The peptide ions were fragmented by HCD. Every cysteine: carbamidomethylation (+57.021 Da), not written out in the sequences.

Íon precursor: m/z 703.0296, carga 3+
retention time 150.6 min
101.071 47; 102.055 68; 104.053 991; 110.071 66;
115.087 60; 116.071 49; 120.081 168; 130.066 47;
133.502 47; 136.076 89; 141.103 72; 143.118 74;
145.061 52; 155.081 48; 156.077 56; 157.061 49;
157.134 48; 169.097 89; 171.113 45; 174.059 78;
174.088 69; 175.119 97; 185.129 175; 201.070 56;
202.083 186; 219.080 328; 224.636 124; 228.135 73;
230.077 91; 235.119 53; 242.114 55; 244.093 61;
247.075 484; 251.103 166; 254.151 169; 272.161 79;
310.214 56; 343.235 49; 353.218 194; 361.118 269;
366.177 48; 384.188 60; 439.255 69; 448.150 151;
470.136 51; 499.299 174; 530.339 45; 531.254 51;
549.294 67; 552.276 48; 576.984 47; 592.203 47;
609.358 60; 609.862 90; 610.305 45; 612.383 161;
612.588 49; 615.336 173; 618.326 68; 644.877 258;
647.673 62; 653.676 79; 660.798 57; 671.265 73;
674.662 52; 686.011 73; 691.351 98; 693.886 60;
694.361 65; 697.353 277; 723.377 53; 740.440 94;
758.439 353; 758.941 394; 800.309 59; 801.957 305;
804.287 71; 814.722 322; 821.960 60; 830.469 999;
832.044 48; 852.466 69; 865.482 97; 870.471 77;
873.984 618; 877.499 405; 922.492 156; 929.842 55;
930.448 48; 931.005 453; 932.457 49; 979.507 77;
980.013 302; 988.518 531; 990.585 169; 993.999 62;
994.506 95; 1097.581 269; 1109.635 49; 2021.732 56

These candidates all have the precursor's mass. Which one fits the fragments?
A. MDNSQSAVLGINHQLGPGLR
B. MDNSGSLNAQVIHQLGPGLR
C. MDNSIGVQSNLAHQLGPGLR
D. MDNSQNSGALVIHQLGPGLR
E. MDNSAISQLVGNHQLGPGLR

B - MDNSGSLNAQVIHQLGPGLR. The matched b and y ions number 13 for A, 19 for B, 13 for C, 14 for D and 13 for E.

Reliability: 99%
Fragment ions:
immonium Q: 101.071
immonium M: 104.053
immonium H: 110.071
int. LG-CO: 143.118
int. SG: 145.061
int. GP: 155.081
int. LG: 171.113
int. NS-CO: 174.088
y1: 175.119
int. NS: 202.083
a2: 219.080
int. LN: 228.135
int. DN: 230.077
b2: 247.075
b3: 361.118
y8++: 439.255
b4: 448.150
y5: 499.299
b6: 592.203
y11++: 609.358
y11++ M+1: 609.862
y6: 612.383
y12++: 644.877
prec-NH3+++: 697.353
y7: 740.440
y14++: 758.439
y14++ M+1: 758.941
y15++: 801.957
y16-NH3++: 821.960
y16++: 830.469
y17++: 873.984
y8: 877.499
y18-NH3++: 922.492
y18++: 931.005
y19-H2O++: 979.507
y19-NH3++: 980.013
y19++: 988.518
y9: 990.585